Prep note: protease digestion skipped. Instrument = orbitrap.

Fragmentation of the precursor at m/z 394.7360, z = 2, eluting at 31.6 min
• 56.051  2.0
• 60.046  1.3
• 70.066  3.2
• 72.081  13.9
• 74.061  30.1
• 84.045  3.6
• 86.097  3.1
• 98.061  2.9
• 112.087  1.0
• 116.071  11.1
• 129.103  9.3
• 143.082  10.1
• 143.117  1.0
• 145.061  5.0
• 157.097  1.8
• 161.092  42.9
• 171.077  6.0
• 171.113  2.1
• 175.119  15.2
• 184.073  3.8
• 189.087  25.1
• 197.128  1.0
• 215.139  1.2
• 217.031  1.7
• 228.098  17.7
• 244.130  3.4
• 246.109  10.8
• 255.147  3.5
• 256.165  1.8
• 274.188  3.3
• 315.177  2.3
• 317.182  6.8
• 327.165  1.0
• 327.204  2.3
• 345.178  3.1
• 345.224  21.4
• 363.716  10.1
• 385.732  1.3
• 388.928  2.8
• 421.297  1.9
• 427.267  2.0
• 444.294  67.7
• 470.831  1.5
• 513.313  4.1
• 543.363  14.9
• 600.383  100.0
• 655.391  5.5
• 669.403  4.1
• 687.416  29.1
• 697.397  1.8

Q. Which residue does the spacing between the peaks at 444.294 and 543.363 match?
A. The observed gap, 99.069, agrees with the residue mass of valine (V), 99.068.

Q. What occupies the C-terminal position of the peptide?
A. Arginine (R)

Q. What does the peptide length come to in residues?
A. The peptide is 8 residues long.

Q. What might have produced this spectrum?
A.
1) TSGVVAVR - confident

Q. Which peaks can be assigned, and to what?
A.
- 175.12: y1
- 274.19: y2
- 345.22: y3
- 444.29: y4
- 543.36: y5
- 600.38: y6
- 687.42: y7
- 189.09: b2
- 246.11: b3
- 345.18: b4
- 427.27: y4-NH3
- 669.40: y7-H2O
- 171.08: b2-H2O
- 228.10: b3-H2O
- 327.17: b4-H2O
- 74.06: a1
- 161.09: a2
- 317.18: a4
- 385.73: prec-H2O^2+
- 129.10: int(GV-CO)
- 143.12: int(VA-CO)
- 145.06: int(SG)
- 157.10: int(GV)
- 171.11: int(VA)
- 244.13: int(SGV)
- 256.17: int(GVV)
- 327.20: int(GVVA)
- 60.05: imm(S)
- 72.08: imm(V)
- 112.09: imm(R-NH3)

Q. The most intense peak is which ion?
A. m/z 600.383: y6, the last 6 residues (GVVAVR), charge 1+.